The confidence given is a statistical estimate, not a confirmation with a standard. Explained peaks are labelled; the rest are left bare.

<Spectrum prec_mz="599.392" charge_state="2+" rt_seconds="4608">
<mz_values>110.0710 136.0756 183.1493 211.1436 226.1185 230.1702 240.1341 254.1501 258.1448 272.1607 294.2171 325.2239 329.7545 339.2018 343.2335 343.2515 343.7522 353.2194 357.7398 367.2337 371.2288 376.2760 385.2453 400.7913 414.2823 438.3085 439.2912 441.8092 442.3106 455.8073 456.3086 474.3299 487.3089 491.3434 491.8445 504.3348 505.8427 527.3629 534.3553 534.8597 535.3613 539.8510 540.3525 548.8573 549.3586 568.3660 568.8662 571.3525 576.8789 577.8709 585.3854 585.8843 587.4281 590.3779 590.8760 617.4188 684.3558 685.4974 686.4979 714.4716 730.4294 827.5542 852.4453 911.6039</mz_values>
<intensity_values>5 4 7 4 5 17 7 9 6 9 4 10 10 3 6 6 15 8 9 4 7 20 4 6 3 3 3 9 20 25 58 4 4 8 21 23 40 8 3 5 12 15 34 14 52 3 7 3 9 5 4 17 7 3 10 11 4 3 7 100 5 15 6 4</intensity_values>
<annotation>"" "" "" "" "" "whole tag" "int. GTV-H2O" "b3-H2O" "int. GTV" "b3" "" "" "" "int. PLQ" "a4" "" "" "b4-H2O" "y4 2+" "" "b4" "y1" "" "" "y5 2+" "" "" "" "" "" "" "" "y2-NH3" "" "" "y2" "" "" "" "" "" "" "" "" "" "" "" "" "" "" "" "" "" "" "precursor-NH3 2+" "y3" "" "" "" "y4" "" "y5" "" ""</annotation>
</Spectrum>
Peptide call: LGTVLPLQK[TMT6plex], 0.99
Cleavages seen: 6 of 8; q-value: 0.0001

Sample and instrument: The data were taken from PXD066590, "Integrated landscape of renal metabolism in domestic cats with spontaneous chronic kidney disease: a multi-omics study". The sample was obtained from Felis catus. Experimental condition: material: kidney medulla. The proteins had been digested by trypsin. Recorded on Orbitrap Fusion Lumos.